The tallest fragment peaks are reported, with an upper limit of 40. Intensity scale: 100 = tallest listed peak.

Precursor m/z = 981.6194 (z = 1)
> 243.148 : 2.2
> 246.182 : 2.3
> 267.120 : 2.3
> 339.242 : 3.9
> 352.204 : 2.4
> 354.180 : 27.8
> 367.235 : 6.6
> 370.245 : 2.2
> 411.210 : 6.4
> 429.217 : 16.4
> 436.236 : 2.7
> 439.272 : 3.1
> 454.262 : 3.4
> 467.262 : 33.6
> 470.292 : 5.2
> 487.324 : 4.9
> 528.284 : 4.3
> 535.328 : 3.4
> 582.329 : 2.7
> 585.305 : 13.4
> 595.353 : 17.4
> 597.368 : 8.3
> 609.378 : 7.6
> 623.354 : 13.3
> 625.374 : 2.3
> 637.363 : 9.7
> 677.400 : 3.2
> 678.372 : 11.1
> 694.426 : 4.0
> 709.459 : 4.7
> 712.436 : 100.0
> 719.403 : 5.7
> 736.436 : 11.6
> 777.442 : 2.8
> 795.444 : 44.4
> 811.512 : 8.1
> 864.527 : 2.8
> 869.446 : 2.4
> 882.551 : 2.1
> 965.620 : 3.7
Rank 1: GLVPQQIKV
ID confidence: 99%
Formula: C45H80N12O12
Calculated monoisotopic mass: 980.6019 Da
Mass error: +10.4 ppm
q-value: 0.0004
From protein: Vigilin (HDLBP, Q00341)
Peak identities: y2 (246.18), a4 (339.24), int. PQQ (354.18), b4 (367.24), int. QIK (370.25), int. PQQI (467.26), y4 (487.32), a6 (595.35), b6 (623.35), y6 (712.44), b7-NH3 (719.40), b7 (736.44), y7 (811.51), b8 (864.53)

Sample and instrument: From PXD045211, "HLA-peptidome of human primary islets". The sample under study is from Homo sapiens. The study asks how interferon-alpha changes the HLA class I peptide repertoire presented by pancreatic beta cells, relevant to type 1 diabetes. This dataset holds the validation arm: HLA-I-bound peptides eluted from untreated primary human islet preparations from two non-diabetic donors, each injected twice. Recorded for this sample: material: pancreatic islets; clinical group: non-diabetic donor; treatment: none (untreated); extract: HLA class I-bound peptides (W6/32 immunoprecipitation). Was there a digestion step? No, the peptides were measured without protease treatment. The experiment used timsTOF SCP as its mass spectrometer.